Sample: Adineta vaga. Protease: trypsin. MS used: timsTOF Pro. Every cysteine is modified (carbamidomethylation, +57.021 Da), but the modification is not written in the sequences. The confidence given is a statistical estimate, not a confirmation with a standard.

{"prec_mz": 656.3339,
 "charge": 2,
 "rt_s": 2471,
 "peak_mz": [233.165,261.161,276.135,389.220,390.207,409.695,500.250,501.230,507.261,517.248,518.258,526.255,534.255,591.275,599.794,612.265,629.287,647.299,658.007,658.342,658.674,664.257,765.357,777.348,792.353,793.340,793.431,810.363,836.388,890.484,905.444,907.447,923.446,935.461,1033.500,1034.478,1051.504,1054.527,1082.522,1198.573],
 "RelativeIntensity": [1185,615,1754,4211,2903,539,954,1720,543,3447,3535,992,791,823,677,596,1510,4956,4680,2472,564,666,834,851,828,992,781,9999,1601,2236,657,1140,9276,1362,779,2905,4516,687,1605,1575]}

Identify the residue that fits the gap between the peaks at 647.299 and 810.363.
The difference is 163.064, which corresponds to tyrosine (Y), residue mass 163.063.

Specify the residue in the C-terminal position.
The residue is lysine (K).

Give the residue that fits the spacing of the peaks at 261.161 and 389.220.
Taking the difference yields 128.059, in agreement with glutamine (Q), residue mass 128.059.

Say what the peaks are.
y4 (518.258), y5 (647.299), y6 (810.363), y7 (923.446), y8 (1051.504), y8++ (526.255), y9 (1198.573), y9++ (599.794), b2 (261.161), b3 (389.220), y4-H2O (500.250), y4-NH3 (501.230), y5-H2O (629.287), y6-H2O (792.353), y6-NH3 (793.340), y8-H2O (1033.500), y8-NH3 (1034.478), y8-H2O++ (517.248), y9-NH3++ (591.275), b7-NH3 (905.444), a2 (233.165), int(FQ) (276.135), int(QLYE) (534.255)

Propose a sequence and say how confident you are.
IFQLYEQNEK
Estimated probability: 99%